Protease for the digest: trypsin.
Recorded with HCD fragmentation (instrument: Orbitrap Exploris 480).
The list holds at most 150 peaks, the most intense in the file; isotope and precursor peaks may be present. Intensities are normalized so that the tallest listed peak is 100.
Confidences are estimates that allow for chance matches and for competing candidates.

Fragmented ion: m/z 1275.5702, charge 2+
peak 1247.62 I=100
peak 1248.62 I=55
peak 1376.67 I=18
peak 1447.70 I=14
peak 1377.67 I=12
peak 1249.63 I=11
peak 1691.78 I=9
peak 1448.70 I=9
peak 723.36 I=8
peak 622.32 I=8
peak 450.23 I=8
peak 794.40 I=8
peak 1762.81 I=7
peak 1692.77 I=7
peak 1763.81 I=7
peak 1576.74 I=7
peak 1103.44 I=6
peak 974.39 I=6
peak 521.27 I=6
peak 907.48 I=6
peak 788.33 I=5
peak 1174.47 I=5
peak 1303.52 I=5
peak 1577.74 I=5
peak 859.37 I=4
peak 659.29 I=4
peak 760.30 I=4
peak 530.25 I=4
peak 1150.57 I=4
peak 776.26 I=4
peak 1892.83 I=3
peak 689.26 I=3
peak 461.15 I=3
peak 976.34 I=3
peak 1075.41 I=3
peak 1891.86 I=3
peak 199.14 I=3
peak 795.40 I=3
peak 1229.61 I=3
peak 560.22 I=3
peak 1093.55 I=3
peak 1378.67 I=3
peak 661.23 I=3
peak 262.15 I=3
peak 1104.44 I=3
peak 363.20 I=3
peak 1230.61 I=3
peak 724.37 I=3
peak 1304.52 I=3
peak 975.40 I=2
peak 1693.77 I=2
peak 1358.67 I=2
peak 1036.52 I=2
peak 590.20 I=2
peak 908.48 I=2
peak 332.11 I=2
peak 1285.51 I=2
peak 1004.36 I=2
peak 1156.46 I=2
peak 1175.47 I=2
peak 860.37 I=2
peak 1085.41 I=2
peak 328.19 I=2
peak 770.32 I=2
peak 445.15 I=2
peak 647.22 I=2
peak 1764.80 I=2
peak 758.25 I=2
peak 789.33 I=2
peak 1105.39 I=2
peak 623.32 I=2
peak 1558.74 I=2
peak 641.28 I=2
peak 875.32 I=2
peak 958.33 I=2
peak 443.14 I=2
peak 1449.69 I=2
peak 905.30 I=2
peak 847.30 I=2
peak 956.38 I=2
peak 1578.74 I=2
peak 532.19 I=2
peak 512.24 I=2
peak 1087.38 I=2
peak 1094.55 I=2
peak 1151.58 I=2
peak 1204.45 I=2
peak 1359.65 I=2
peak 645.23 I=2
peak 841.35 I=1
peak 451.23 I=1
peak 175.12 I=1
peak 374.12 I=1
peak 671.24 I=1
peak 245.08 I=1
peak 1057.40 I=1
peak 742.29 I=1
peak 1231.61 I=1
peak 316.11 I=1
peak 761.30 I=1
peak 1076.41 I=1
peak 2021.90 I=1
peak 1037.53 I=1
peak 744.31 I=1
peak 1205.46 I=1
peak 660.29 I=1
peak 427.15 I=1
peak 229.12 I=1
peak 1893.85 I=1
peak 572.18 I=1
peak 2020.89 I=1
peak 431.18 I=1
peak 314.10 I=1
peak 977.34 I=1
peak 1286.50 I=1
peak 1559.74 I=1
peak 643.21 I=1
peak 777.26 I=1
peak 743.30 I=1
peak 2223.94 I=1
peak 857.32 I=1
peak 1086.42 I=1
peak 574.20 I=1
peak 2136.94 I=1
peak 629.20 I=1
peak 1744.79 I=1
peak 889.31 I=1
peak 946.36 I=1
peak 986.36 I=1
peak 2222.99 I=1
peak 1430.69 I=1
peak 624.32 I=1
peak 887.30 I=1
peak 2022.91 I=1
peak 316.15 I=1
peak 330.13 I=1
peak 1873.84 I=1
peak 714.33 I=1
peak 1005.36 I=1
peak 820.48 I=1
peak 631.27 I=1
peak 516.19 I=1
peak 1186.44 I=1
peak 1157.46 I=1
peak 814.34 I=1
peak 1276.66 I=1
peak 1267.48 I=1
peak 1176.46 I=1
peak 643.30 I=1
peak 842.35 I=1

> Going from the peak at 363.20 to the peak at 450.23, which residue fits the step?
Taking the difference yields 87.03, in agreement with serine (S), residue mass 87.03.

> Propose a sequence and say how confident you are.
VVESDEEADEAEPGGELATTASTSR, probability 99%

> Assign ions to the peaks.
175.12: y1+ +R, 262.15: y2+ +S, 363.20: y3+ +T, 450.23: y4+ +S, 521.27: y5+ +A, 622.32: y6+ +T, 723.36: y7+ +T, 794.40: y8+ +A, 907.48: y9+ +L, 1036.52: y10+ +E, 1093.55: y11+ +G, 1150.57: y12+ +G, 1247.62: y13+ +P, 624.32: y13++, 1376.67: y14+ +E, 1447.70: y15+ +A, 1576.74: y16+ +E, 1691.78: y17+ +D, 1762.81: y18+ +A, 1891.86: y19+ +E, 2020.89: y20+ +E, 199.14: b2+ +VV, 328.19: b3+ +E, 530.25: b5+ +SD, 659.29: b6+ +E, 788.33: b7+ +E, 859.37: b8+ +A, 974.39: b9+ +D, 1103.44: b10+ +E, 1174.47: b11+ +A, 1303.52: b12+ +E, 1229.61: y13-H2O+, 1358.67: y14-H2O+, 1359.65: y14-NH3+, 1558.74: y16-H2O+, 1744.79: y18-H2O+, 1873.84: y19-H2O+, 512.24: b5-H2O+, 641.28: b6-H2O+, 770.32: b7-H2O+, 841.35: b8-H2O+, 956.38: b9-H2O+, 1156.46: b11-H2O+, 1285.51: b12-H2O+, 229.12: internal VE, 245.08: internal DE, 314.10: internal ESD-H2O, 316.11: internal EAD, 316.15: internal VES, 330.13: internal EEA, 332.11: internal ESD, 374.12: internal DEE, 431.18: internal VESD, 445.15: internal DEEA, 461.15: internal ESDE, 451.23: y4+ isotope, 623.32: y6+ isotope, 660.29: b6+ isotope, 724.37: y7+ isotope, 789.33: b7+ isotope, 795.40: y8+ isotope, 842.35: b8-H2O+ isotope, 860.37: b8+ isotope, 908.48: y9+ isotope, 975.40: b9+ isotope, 1037.53: y10+ isotope, 1094.55: y11+ isotope, 1104.44: b10+ isotope, 1151.58: y12+ isotope, 1157.46: b11-H2O+ isotope, 1175.47: b11+ isotope, 1176.46: b11+ 2nd isotope, 1230.61: y13-H2O+ isotope, 1248.62: y13+ isotope, 1249.63: y13+ 2nd isotope, 1286.50: b12-H2O+ isotope, 1304.52: b12+ isotope, 1377.67: y14+ isotope, 1378.67: y14+ 2nd isotope, 1448.70: y15+ isotope, 1559.74: y16-H2O+ isotope, 1577.74: y16+ isotope, 1578.74: y16+ 2nd isotope, 1692.77: y17+ isotope, 1693.77: y17+ 2nd isotope, 1763.81: y18+ isotope, 2021.90: y20+ isotope, 2022.91: y20+ 2nd isotope

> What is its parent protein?
RNA polymerase sigma factor RpoD (rpoD, A1B9E4), residues 72 to 96.

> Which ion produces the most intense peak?
The peak at m/z 1247.62 is assigned to y13+, which represents the last 13 residues (PGGELATTASTSR), charge 1+.